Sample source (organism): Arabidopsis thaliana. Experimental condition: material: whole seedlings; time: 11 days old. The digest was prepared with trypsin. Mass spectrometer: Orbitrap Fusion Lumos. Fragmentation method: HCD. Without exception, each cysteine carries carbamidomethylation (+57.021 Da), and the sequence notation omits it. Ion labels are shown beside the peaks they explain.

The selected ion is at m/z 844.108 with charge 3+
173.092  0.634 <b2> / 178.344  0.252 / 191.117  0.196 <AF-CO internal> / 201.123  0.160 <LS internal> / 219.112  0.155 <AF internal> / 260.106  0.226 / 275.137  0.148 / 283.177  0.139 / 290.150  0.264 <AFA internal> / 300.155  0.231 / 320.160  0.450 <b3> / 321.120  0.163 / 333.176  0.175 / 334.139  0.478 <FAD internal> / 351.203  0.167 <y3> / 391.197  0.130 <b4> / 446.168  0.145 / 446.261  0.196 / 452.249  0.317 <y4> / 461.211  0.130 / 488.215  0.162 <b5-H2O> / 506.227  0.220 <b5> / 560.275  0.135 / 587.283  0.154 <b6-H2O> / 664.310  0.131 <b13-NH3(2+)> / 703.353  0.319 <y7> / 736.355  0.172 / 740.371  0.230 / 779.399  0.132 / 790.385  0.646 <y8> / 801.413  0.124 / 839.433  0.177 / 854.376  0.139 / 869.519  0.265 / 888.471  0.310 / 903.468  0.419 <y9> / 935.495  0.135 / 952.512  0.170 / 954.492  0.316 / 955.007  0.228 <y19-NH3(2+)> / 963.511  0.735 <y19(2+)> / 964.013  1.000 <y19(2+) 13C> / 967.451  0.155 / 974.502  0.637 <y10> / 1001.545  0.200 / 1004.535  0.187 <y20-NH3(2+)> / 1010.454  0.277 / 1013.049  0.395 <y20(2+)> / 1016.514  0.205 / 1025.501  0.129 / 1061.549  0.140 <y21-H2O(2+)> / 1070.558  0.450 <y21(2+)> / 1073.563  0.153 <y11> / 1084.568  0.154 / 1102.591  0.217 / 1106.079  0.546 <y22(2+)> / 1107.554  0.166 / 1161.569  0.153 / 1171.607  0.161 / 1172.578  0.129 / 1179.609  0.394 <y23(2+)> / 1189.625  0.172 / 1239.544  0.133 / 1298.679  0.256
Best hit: TAFADVGLNRPSDLVALSGGHTFGK
Probability: 99%
PTMs: none; Calculated monoisotopic mass: 2529.2976 Da; Explained intensity: 60%; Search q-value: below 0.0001; Observed mass: 2529.302 Da; Stretches of unproven order: T1-A2, G7-L14, G19-H21, F23-K25